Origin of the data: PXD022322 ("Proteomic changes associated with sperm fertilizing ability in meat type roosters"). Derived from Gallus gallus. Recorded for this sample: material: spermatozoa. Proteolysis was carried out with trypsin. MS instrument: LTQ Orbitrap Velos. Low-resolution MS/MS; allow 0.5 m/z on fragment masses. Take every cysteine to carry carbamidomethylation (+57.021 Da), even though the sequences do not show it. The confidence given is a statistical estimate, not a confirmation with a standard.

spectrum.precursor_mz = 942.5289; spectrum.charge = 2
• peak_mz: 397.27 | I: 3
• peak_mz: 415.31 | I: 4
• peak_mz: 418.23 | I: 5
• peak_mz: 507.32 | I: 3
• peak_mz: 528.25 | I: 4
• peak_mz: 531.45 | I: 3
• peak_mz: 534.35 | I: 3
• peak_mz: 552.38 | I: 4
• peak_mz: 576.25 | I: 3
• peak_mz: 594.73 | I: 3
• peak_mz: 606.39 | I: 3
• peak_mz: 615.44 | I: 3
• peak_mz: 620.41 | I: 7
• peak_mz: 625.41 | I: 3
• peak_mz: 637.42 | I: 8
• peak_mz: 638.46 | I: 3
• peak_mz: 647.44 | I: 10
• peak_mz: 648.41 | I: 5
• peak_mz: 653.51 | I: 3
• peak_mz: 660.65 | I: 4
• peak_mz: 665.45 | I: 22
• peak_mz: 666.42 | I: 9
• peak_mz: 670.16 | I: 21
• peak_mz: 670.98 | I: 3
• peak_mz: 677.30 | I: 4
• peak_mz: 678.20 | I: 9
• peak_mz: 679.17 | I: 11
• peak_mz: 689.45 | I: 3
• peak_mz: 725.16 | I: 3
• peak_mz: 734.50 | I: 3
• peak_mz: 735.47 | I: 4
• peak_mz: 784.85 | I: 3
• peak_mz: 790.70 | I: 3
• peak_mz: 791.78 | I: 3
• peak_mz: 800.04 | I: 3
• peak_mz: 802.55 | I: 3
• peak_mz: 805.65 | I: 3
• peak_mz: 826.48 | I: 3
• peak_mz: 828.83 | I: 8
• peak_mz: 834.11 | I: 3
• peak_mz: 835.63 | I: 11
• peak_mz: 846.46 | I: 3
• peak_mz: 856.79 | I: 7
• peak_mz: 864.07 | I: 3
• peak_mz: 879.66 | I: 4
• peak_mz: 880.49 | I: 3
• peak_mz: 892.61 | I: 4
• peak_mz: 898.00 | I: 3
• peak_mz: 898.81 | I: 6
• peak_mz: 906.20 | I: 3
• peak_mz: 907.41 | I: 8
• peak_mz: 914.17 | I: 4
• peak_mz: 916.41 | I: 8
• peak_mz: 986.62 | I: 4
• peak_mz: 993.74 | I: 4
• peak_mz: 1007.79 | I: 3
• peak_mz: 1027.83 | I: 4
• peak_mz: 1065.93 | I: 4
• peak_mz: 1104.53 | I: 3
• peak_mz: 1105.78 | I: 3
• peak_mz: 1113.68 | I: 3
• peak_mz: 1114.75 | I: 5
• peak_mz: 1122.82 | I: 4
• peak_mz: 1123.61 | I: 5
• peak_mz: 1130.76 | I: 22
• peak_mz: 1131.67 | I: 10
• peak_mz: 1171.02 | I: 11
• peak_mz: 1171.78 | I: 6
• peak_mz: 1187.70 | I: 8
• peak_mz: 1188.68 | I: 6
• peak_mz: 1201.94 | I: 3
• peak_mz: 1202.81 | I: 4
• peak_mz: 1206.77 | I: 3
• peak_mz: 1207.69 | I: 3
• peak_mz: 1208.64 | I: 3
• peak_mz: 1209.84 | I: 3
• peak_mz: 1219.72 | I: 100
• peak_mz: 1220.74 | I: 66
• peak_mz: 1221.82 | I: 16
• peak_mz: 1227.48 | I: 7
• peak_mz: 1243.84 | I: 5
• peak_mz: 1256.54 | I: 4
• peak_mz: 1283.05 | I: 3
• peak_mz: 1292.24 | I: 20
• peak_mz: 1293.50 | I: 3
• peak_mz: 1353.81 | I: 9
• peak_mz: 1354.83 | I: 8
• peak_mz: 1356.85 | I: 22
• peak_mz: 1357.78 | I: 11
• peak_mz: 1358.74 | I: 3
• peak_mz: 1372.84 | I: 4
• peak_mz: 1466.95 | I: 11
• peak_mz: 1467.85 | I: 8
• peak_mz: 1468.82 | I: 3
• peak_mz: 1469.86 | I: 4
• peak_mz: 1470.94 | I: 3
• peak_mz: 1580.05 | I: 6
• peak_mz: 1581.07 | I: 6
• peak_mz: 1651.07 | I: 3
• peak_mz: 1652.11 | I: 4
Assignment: TLAELHPETTLFIIASK
Estimated confidence: 0.99
Also possible: -
Elemental formula: C87H142N20O26 | Theoretical neutral mass: 1883.0404 Da | Matched intensity: 55% | Bonds covered: 13 of 16 | Precursor neutral mass: 1883.043 Da | Order not shown by the fragments: T1-L2, T10-L11, S16-K17
Fragment annotation: 397.27 b4-H2O, 415.31 b4, 531.45 y5, 637.42 a6, 647.44 b6-H2O, 648.41 b6-H2O M+1, 665.45 b6, 666.42 b6 M+1, 670.16 y12-H2O++, 679.17 y12++, 734.50 a7, 735.47 y13++, 800.04 y14++, 835.63 y15++, 892.61 y8, 993.74 y9, 1105.78 y10-NH3, 1122.82 y10, 1202.81 y11-NH3, 1206.77 b11, 1219.72 y11, 1220.74 y11 M+1, 1353.81 b12, 1354.83 b12 M+1, 1356.85 y12, 1357.78 y12 M+1, 1466.95 b13, 1467.85 b13 M+1, 1469.86 y13, 1470.94 y13 M+1, 1580.05 b14, 1581.07 b14 M+1, 1651.07 b15